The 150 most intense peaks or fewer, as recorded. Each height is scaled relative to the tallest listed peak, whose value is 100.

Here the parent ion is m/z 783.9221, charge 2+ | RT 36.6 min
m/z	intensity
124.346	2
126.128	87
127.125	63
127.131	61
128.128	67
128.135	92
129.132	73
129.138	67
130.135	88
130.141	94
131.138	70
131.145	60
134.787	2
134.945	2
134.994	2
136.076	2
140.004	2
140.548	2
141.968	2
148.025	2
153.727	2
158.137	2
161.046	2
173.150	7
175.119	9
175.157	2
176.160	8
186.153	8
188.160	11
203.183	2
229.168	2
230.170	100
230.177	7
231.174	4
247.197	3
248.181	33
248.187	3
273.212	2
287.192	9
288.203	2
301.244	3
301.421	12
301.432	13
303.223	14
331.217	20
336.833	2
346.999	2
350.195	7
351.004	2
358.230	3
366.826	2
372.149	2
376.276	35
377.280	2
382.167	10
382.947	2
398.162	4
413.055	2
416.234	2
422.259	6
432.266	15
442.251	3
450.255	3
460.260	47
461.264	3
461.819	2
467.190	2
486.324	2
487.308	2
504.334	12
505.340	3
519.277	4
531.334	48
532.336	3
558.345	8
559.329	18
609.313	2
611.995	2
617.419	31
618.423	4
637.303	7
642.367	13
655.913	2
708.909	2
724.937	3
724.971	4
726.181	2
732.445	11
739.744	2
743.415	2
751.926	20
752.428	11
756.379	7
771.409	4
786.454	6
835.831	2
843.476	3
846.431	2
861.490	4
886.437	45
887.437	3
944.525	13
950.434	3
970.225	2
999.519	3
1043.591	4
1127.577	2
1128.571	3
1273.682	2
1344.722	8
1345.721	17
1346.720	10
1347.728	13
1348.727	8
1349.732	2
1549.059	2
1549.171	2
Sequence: [TMT6plex]-TEVM[Oxidation]EDLQK[TMT6plex] - 90%
Monoisotopic mass: 1565.8377 Da
Precursor error: -5.1 ppm
Share of listed intensity explained: 80%
Cleavages seen: 8 of 8
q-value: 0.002
Taxon: Mus musculus
Residues the ladder does not order: none
Marked peaks: reporter = 126.128 | reporter = 127.125 | reporter = 127.131 | reporter = 128.128 | reporter = 128.135 | reporter = 129.132 | reporter = 129.138 | reporter = 130.135 | reporter = 130.141 | reporter = 131.138 | reporter = 131.145 | whole tag = 230.170 | whole tag 13C = 231.174 | a1 = 303.223 | b1 = 331.217 | y1 = 376.276 | y1 13C = 377.280 | a2 = 432.266 | b2-H2O = 442.251 | b2 = 460.260 | b2 13C = 461.264 | y2-H2O = 486.324 | y2-NH3 = 487.308 | y2 = 504.334 | y2 13C = 505.340 | a3 = 531.334 | a3 13C = 532.336 | b3 = 559.329 | y3 = 617.419 | y3 13C = 618.423 | b4-CH4SO = 642.367 | y4 = 732.445 | precursor-CH4SO^2+ = 751.926 | precursor-CH4SO^2+ 13C = 752.428 | b5-CH4SO = 771.409 | y5-H2O = 843.476 | y5 = 861.490 | b6-CH4SO = 886.437 | b6-CH4SO 13C = 887.437 | y6-CH4SO = 944.525 | b6 = 950.434 | b7-CH4SO = 999.519 | y7-CH4SO = 1043.591 | b8-CH4SO = 1127.577 | b8-CH4SO 13C = 1128.571

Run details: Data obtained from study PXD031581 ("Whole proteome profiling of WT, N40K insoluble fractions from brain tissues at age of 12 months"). organism=Mus musculus. The sample: run type: fraction series; material: hippocampus; time: 12 months of age; extract: RIPA-insoluble fraction (8 M urea, 2% SDS); tmt mix: wild type and N40K transgenic; fraction: 34. enzyme=trypsin. Data were collected with HCD fragmentation on Q Exactive HF.